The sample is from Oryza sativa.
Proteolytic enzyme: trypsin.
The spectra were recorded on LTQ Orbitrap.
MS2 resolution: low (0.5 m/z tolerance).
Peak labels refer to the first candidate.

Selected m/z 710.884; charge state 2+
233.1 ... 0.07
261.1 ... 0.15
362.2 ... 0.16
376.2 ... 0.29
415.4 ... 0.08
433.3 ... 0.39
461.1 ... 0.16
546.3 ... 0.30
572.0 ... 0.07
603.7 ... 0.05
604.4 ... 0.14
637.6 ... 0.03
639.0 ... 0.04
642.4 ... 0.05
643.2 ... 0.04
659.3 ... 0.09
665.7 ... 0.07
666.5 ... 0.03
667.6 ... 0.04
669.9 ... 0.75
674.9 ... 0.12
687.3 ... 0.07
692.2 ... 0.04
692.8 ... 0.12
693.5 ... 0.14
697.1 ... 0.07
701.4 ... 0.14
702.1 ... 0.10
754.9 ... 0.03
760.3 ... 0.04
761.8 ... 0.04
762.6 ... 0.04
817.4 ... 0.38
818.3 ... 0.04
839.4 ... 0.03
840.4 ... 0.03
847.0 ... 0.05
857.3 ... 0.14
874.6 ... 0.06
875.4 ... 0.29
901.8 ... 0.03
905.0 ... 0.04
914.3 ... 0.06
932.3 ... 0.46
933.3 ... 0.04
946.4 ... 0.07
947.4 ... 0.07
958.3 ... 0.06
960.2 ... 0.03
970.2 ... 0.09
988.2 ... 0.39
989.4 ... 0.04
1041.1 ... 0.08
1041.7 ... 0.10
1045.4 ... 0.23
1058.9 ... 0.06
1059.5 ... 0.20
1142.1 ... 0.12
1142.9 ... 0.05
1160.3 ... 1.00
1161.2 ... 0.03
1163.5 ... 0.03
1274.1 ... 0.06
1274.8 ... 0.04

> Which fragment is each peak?
1160.3 y11, 932.3 y9, 433.3 y4, 988.2 b9, 817.4 y8, 546.3 y5, 376.2 b3, 875.4 b8, 1045.4 y10, 1059.5 b10, 461.1 a4, 362.2 y3, 261.1 y2 or b2, 857.3 b8-H2O, 604.4 b5, 702.1 precursor-H2O^2, 659.3 y6, 687.3 b6-H2O, 233.1 a2, 642.4 y6-NH3, 933.3 y9 13C, 989.4 b9 13C, 818.3 y8 13C, 1274.8 b12, 1161.2 y11 13C

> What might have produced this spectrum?
- FLDLDTGIIATNK - 0.99

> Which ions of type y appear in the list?
y3, y4, y5, y6, y8, y9, y10 and y11.

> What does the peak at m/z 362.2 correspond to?
For m/z 362.2, the assignment is y3: the last 3 residues (TNK), charge 1+.

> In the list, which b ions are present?
b3, b5, b8, b9, b10 and b12.

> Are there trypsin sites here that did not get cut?
Missed sites: 0.